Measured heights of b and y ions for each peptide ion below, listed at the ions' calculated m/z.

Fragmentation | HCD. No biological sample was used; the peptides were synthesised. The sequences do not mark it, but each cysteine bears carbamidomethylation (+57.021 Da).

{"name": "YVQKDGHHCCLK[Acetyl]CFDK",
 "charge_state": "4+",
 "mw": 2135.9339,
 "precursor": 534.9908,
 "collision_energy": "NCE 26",
 "x": [147.113,262.140,263.139,285.123,370.176,391.198,409.208,429.178,501.881,523.575,540.224,563.248,569.239,582.922,586.748,625.608,625.941,634.320,643.264,655.278,658.631,664.283,699.806,739.344,752.318,784.858,809.832,852.428,864.874,873.879],
 "intensity": [160,140,190,80,100,30,230,140,350,190,30,40,999,90,130,480,380,150,460,110,649,100,410,500,30,320,40,90,110,70],
 "annotation": ["y1","y2","b2","y4(2+)","y5(2+)","b3","y3","b10(3+)","y11(3+)","b12(3+)","y12(3+)","b9(2+)","y4","y13(3+)","y8(2+)","y14(3+)","b14(3+)","b5","b10(2+)","y9(2+)","y15(3+)","b15(3+)","b11(2+)","y5","y11(2+)","b12(2+)","y12(2+)","y6","b13(2+)","y13(2+)"]}

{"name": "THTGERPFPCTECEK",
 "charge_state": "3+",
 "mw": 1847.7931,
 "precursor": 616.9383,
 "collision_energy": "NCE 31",
 "x": [147.113,239.114,276.155,340.162,341.667,436.186,462.184,526.226,565.229,592.269,642.793,662.295,666.276,682.327,707.314,726.816,755.327,787.330,805.851,826.307,851.851,874.380,923.360,926.448,1167.481],
 "intensity": [120,659,50,60,20,70,40,10,30,30,20,40,30,10,30,20,310,30,999,10,20,20,90,10,30],
 "annotation": ["y1","b2","y2","b3","b6(2+)","y3","y7(2+)","b5","y4","b10(2+)","b11(2+)","y10(2+)","y5","b6","b12(2+)","y11(2+)","y12(2+)","b13(2+)","y13(2+)","y6","b14(2+)","y14(2+)","y7","b8","y9"]}

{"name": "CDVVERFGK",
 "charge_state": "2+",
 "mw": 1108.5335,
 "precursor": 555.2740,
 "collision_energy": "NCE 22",
 "x": [147.113,204.134,276.065,351.203,375.133,380.176,417.745,474.202,475.259,482.221,507.304,603.244,636.346,735.415,759.345,834.483,906.414,949.510,963.435],
 "intensity": [230,160,959,130,919,30,589,190,60,60,350,130,679,999,140,639,120,80,170],
 "annotation": ["y1","y2","b2","y3","b3","b6(2+)","y7(2+)","b4","y8(2+)","b8(2+)","y4","b5","y5","y6","b6","y7","b7","y8","b8"]}